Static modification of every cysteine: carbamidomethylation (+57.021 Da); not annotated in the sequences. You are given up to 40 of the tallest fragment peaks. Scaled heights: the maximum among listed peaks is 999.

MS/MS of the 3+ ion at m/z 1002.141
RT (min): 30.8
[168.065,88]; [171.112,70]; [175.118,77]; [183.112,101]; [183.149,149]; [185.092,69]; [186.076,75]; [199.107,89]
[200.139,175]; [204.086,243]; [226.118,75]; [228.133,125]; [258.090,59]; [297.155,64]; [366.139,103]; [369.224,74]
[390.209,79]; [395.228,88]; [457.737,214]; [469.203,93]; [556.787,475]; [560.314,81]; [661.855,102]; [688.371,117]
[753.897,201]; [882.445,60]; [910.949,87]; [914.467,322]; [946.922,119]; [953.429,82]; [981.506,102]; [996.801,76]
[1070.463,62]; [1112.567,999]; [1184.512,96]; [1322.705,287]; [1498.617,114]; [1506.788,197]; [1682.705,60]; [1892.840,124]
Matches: {"QVPGAAGDSSEANGPCPSPIPTPEQGLSQR": "90%"}
Calculated monoisotopic mass: 3003.3992 Da
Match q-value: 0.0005
Residues whose order the peaks leave open: Q1-V2, P3-A12, P15-C16, P17-S18, P19-I20, P21-T22, P23-E24, G26-L27, S28-Q29
Fragment assignments: {"175.12": "y1", "390.21": "y3", "560.31": "y5", "688.37": "y6", "914.47": "y8", "457.74": "y8++", "1112.57": "y10", "556.79": "y10++", "1322.71": "y12", "661.86": "y12++", "1506.79": "y14", "753.90": "y14++", "882.45": "y16++", "910.95": "y17++", "228.13": "b2", "1070.46": "b12", "1184.51": "b13", "1498.62": "b16", "1682.71": "b18", "1892.84": "b20", "200.14": "a2", "171.11": "internal GL", "185.09": "internal PS", "199.11": "internal PT", "226.12": "internal PGA", "258.09": "internal PC", "297.16": "internal PGAA", "395.23": "internal PSPI", "469.20": "internal PGAAGD"}

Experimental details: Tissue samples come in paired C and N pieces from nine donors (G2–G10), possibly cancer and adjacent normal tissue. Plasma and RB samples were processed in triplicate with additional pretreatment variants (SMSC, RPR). Protein cleavage by trypsin. The experiment used HCD for fragmentation.